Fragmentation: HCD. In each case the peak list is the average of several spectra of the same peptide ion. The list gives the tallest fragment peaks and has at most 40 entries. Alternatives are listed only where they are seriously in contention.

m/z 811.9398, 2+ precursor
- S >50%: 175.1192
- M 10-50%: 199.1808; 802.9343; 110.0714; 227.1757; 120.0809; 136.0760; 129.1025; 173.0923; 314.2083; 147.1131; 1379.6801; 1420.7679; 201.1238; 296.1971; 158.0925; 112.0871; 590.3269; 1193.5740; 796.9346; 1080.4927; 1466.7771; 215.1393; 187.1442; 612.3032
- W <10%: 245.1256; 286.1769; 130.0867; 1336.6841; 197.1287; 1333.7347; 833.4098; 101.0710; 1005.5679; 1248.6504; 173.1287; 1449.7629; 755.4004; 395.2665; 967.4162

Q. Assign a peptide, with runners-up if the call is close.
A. ILSVLLENESGALSR with a sodium ion in place of a proton (+21.982 Da); the site is not settled 99%

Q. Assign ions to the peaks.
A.
- y(1), 175.1192
- a(2), 199.1808
- p-H2O^2+, 802.9343
- b(2), 227.1757
- b(3), 314.2083
- y(13)-NH3, 1379.6801
- internal LS, 201.1238
- b(3)-H2O, 296.1971
- y(1)-NH3, 158.0925
- imm(R-NH3), 112.0871
- y(6), 590.3269
- y(11)-NH3, 1193.5740
- y(10)-NH3, 1080.4927
- y(2)-NH3, 245.1256
- y(8), 833.4098
- b(12), 1248.6504
- internal LS-CO, 173.1287
- y(14)^2+, 755.4004
- b(4)-H2O, 395.2665
- y(9)-NH3, 967.4162